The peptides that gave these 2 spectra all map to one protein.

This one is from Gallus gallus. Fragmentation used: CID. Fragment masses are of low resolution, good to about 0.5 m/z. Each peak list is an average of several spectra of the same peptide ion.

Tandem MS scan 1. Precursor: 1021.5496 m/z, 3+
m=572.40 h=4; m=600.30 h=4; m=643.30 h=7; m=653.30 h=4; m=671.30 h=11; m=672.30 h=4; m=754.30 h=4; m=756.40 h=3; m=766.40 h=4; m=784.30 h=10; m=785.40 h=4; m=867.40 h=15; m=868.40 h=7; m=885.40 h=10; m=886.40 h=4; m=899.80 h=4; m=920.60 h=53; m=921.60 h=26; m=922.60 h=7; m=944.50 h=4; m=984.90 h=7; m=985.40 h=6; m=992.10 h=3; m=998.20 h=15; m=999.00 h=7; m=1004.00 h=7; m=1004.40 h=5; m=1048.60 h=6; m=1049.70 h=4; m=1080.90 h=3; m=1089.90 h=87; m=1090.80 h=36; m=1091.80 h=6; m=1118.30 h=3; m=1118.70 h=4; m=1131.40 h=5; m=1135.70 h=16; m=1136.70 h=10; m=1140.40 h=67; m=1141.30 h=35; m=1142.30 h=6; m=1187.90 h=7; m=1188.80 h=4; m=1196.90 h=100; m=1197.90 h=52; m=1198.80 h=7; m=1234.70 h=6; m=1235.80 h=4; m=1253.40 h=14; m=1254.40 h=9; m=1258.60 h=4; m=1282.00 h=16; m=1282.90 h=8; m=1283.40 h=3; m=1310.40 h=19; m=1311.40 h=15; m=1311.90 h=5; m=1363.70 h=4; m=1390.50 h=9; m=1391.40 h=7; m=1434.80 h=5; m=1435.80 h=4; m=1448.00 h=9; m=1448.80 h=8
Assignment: APDC(+57.02)GGILTPLGLSYLAEVSKPHAEVVLR (prob. 99%)
Assigned peaks:
a7 643.30
b7-H2O 653.30
b7 671.30
b7 isotope 672.30
a8 756.40
b8-H2O 766.40
b8 784.30
b8 isotope 785.40
b9-H2O 867.40
b9-H2O isotope 868.40
b9 885.40
b9 isotope 886.40
y8 920.60
y8 isotope 921.60
y28+++ 998.20
y9 1048.60
y9 isotope 1049.70
y20++ 1089.90
y10 1135.70
y10 isotope 1136.70
y21++ 1140.40
y22++ 1196.90
y11 1234.70
y11 isotope 1235.80
y23++ 1253.40
y24++ 1282.00
y25++ 1310.40
y12 1363.70
y26++ 1390.50
y13 1434.80
y27++ 1448.00

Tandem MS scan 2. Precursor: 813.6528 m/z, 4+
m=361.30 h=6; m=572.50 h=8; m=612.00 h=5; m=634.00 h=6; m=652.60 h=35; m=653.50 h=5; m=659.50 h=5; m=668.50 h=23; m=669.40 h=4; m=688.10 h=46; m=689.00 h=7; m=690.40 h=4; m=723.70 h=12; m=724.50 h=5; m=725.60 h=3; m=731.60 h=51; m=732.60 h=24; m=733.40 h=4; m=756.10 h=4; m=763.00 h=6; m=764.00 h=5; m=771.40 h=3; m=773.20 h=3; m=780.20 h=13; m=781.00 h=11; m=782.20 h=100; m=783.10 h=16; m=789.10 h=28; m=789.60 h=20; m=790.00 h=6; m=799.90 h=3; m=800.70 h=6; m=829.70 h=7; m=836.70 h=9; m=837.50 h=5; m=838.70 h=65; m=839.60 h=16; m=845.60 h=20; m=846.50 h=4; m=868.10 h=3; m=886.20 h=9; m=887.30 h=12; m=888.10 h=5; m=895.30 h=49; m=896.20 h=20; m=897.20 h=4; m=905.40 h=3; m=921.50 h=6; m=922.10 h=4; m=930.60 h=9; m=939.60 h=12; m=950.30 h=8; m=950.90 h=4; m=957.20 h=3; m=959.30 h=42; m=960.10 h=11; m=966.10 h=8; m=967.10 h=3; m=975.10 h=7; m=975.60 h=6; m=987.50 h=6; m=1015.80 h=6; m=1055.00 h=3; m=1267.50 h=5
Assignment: ADLHVDMGPDGNLQLLTSAC(+57.02)RPTVQAQSTR (prob. 99%)
Assigned peaks:
y11++ 652.60
b13++ 668.50
y12++ 688.10
y6 690.40
y13++ 731.60
y7-H2O 771.40
b7 or y14++ 782.20
b15++ 789.10
y7 789.60
b16-H2O++ 836.70
y15++ 838.70
b16++ 845.60
y16-H2O++ 886.20
b17-H2O++ or b17-NH3++ 887.30
y16++ 895.30
b18-H2O++ 930.60
b18++ 939.60
y17-H2O++ 950.30
y17++ 959.30
b19++ 975.10
y9 987.50
y18++ 1015.80

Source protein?
Protein TENP (TENP, O42273).

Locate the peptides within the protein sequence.
APDCGGILTPLGLSYLAEVSKPHAEVVLR (16-44), ADLHVDMGPDGNLQLLTSACRPTVQAQSTR (111-140).

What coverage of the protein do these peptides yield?
Coverage: 59 of 440 residues, 13%.